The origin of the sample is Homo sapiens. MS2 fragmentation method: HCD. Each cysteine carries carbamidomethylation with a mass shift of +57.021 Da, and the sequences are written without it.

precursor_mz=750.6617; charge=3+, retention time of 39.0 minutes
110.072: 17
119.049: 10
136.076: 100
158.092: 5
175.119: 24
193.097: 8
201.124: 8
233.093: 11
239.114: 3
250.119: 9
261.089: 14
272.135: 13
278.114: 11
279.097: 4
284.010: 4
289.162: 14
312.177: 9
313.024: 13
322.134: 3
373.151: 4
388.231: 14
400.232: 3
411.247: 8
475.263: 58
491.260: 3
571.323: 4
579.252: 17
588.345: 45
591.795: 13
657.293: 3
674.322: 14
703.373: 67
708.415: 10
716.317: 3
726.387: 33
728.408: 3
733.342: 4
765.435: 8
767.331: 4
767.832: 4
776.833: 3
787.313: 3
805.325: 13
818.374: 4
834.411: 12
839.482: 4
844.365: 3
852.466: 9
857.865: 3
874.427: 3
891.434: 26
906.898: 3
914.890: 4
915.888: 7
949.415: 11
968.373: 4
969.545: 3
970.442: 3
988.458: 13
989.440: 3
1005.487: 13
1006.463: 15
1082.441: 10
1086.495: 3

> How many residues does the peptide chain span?
It contains 20 residues.

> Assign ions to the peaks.
175.119 y1; 289.162 y2; 388.231 y3; 475.263 y4; 588.345 y5; 703.373 y6; 834.411 y7; 891.434 y8; 1005.487 y9; 805.325 b8; 1082.441 b10; 158.092 y1-17; 272.135 y2-17; 571.323 y5-17; 988.458 y9-17; 322.134 b3-18; 787.313 b8-18; 201.124 int LS; 239.114 int HT; 250.119 int YN-28; 278.114 int YN; 110.072 immonium H; 136.076 immonium Y

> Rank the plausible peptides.
AMHTGSYGYNYNGMDLSVNR, probability 99%

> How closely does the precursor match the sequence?
Since the calculated m/z is 750.6616, the error works out to +0.1 ppm.

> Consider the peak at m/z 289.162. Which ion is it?
m/z 289.162 is due to y2, that is, the last 2 residues (NR), charge 1+.

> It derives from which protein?
Homeobox protein Hox-B5 (HOXB5, P09067), residues 39 to 58.

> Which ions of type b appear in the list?
b8 and b10.